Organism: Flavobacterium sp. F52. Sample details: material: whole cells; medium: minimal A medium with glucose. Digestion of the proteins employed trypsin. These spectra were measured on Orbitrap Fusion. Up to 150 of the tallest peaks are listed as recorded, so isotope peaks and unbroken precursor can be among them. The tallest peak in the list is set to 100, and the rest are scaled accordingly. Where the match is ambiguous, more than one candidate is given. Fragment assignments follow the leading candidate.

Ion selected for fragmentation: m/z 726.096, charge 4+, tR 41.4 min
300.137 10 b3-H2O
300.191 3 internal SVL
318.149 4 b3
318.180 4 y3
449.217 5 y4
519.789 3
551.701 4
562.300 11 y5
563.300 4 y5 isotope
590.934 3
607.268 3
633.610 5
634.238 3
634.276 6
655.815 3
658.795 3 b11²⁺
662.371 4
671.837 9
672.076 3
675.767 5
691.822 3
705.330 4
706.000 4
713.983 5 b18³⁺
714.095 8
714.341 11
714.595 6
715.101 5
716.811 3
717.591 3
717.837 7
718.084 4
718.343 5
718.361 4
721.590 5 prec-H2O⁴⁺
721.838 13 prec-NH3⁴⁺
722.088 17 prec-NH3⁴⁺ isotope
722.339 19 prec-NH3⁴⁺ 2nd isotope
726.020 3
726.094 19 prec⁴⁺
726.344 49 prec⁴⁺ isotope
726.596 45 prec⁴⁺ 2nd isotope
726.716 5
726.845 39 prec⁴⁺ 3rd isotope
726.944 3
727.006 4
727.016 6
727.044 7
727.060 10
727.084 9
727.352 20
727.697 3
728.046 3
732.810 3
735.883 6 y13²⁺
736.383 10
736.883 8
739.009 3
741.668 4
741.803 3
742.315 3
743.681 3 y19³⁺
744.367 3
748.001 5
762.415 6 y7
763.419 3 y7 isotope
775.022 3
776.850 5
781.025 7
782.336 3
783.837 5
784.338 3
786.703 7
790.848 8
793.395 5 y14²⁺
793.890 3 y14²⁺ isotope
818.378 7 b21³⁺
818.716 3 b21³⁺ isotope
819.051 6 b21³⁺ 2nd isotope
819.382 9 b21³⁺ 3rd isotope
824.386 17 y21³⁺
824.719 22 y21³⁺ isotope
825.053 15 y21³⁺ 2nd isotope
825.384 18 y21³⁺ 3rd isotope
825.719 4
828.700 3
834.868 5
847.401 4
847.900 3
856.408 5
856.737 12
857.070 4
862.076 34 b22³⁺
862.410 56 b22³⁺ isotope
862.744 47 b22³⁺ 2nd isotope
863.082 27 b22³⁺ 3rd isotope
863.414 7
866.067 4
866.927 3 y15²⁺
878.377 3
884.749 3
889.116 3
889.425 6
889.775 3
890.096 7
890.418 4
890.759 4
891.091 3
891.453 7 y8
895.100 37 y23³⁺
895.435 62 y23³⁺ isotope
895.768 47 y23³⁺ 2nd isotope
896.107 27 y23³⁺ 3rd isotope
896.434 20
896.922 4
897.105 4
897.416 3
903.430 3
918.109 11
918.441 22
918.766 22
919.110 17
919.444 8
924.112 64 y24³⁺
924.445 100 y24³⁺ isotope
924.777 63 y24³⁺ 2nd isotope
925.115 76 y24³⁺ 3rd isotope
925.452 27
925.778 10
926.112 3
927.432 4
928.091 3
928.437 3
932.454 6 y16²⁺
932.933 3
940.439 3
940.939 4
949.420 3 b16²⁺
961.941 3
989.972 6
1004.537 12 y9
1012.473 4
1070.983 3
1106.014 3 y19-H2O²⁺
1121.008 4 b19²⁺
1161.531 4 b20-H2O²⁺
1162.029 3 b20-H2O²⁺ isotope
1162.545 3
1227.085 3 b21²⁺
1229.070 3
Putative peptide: MSVLNQNHNMFDEHTVLETVLMGNK
Confidence in the match: near certain
Other contenders: n/a
Monoisotopic mass: 2900.3619 Da
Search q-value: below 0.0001
Precursor neutral mass: 2900.355 Da
Order not shown by the fragments: N5-Q6, N7-N9, E13-V16, G23-K25